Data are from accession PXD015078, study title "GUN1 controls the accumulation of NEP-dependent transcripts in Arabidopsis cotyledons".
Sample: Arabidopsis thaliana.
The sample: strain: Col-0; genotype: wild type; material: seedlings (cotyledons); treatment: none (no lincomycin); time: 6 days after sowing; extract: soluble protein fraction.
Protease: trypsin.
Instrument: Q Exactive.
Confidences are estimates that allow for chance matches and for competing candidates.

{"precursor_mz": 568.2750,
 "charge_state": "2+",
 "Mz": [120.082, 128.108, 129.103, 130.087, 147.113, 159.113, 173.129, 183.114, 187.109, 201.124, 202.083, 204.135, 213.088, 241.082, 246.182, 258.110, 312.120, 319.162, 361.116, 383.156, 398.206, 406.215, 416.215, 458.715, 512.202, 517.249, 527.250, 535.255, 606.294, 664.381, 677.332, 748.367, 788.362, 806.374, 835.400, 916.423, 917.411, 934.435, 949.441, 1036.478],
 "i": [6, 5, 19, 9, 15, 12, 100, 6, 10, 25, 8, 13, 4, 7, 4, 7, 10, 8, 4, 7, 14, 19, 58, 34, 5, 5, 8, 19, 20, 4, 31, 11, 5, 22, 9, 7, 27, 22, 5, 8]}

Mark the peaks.
- 147.113: y1 +K
- 204.135: y2 +G
- 319.162: y3 +N[+0.9840]
- 416.215: y4 +P
- 748.367: y7 +GFQ
- 835.400: y8 +S
- 949.441: y9 +N
- 1036.478: y10 +S
- 187.109: b2 +VS
- 129.103: y1-H2O
- 130.087: y1-NH3
- 398.206: y4-H2O
- 527.250: y5-NH3
- 159.113: a2
- 120.082: immonium F

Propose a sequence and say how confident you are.
1. VSNSGFQPN[+0.9840]GK [firm]

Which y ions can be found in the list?
y1, y2, y3, y4, y7, y8, y9 and y10.

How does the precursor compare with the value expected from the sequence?
Taking 568.2726 as the calculated m/z, the error equals +4.3 ppm.

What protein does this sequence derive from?
12-oxophytodienoate reductase 1 (OPR1, Q8LAH7), residues 113 to 123.